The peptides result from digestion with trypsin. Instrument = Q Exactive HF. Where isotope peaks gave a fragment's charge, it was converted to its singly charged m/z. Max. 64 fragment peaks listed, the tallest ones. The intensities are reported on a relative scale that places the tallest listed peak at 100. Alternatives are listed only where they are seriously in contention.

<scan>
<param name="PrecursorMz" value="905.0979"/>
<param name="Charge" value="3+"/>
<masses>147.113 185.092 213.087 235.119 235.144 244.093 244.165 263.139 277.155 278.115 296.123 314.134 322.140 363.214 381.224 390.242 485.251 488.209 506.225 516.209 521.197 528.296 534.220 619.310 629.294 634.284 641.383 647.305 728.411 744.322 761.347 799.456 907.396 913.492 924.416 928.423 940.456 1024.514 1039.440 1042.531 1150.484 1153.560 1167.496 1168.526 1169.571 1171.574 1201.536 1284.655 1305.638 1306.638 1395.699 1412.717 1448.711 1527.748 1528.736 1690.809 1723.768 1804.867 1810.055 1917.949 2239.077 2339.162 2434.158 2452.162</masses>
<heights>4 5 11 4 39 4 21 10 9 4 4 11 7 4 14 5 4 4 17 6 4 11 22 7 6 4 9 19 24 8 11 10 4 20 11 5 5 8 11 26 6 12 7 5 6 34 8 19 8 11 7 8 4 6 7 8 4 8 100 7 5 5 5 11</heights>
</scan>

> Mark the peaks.
y1 = 147.113, y2 = 244.165, y3 = 381.224, y4 = 528.296, y5 = 641.383, y6 = 728.411, y7 = 799.456, y8 = 913.492, y9 = 1042.531, y10 = 1171.574, y11 = 1284.655, y12 = 1412.717, y13 = 1527.748, y14 = 1690.809, y15 = 1804.867, y16 = 1917.949, y19 = 2239.077, b2 = 263.139, y3-H2O = 363.214, y9-H2O = 1024.514, y10-H2O = 1153.560, y12-NH3 = 1395.699, y21-NH3 = 2434.158, b10-H2O = 1168.526, a2 = 235.144, internal PD-CO = 185.092, internal PD = 213.087, internal HP = 235.119, internal DQ = 244.093, internal YI = 277.155, internal NY = 278.115, internal PDT-H2O = 296.123, internal PDT = 314.134, internal TGY = 322.140, internal SLFH = 485.251, internal INYD = 506.225, internal NYDQ = 521.197, internal PDTGY = 534.220, internal PDTGYI = 647.305

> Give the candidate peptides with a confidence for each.
- VYPDTGYINYDQLEENASLFHPK, almost certain, 99%

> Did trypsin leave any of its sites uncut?
Missed sites: 0.

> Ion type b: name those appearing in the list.
b2.

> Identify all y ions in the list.
y1, y2, y3, y4, y5, y6, y7, y8, y9, y10, y11, y12, y13, y14, y15, y16 and y19.

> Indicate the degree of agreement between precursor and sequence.
Calc. m/z 905.0975, error +0.4 ppm.